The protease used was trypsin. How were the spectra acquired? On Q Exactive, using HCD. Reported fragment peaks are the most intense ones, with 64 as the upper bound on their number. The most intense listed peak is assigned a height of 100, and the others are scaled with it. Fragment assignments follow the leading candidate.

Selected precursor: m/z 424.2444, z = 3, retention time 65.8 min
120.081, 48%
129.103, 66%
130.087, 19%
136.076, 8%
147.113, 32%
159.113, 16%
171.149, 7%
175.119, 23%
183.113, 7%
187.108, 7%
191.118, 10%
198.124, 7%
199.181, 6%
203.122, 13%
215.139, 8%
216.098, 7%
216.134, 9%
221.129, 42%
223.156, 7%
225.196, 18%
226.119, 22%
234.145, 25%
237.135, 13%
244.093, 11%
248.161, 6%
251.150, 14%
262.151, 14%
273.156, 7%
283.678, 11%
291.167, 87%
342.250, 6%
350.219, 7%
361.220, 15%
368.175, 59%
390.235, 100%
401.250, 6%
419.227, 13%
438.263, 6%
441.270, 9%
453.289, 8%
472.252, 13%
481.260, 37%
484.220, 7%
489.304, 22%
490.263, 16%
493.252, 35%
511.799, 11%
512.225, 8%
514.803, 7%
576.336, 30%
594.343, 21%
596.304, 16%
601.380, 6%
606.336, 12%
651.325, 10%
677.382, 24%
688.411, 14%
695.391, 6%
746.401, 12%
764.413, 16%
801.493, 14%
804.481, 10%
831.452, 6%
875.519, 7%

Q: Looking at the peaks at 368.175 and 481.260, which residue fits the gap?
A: Observed 113.085, residue mass 113.084, matched to leucine or isoleucine (L/I).

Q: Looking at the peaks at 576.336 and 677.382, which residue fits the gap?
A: The interval measures 101.046 and matches threonine (T), residue mass 101.048.

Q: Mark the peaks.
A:
147.113	y1 +K
234.145	y2 +S
291.167	y3 +G
390.235	y4 +V
489.304	y5 +V
576.336	y6 +S
677.382	y7 +T
368.175	b3 +MVH
481.260	b4 +I
594.343	b5 +L
695.391	b6 +T
129.103	y1-H2O
130.087	y1-NH3
216.134	y2-H2O
273.156	y3-H2O
187.108	y4-NH3++
511.799	y10-H2O++
764.413	b7-H2O
203.122	a2
215.139	internal-LT
223.156	internal-HI-CO
237.135	internal-VH
251.150	internal-HI
350.219	internal-VHI

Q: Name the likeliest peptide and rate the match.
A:
- MVHILTSVVGSK	99%